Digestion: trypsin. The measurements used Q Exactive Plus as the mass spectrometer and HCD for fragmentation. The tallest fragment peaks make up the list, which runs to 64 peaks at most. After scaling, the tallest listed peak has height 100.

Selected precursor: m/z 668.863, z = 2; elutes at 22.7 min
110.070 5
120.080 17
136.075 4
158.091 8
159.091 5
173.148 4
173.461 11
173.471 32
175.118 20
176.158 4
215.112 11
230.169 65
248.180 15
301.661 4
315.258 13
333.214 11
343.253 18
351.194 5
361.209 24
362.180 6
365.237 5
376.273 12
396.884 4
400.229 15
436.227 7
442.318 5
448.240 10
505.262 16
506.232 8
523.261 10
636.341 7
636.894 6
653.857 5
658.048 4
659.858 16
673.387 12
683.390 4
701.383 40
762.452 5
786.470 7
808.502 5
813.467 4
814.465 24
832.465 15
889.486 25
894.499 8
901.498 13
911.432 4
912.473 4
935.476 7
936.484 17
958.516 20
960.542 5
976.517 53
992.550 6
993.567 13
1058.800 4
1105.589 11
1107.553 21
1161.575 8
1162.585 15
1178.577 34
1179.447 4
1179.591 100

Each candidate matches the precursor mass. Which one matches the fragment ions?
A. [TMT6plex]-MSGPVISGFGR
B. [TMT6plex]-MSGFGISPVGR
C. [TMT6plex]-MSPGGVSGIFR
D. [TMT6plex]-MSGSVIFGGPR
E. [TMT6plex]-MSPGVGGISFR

Candidate A, [TMT6plex]-MSGPVISGFGR. Ion types: b and y; matched: 15 for A, 8 for B, 5 for C, 7 for D and 7 for E.

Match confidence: 0.99
Interpreted peaks:
- y1, 175.118
- y4, 436.227
- y5, 523.261
- y6, 636.341
- y8, 832.465
- y9, 889.486
- y10, 976.517
- b1, 361.209
- b2, 448.240
- b3, 505.262
- b5, 701.383
- b6, 814.465
- b7, 901.498
- b8, 958.516
- b9, 1105.589
- y1-NH3, 158.091
- y2-NH3, 215.112
- y3-NH3, 362.180
- y5-NH3, 506.232
- a1, 333.214
- a5, 673.387
- a6, 786.470
- p-H2O++, 659.858
- immonium F, 120.080
- tag ion, 230.169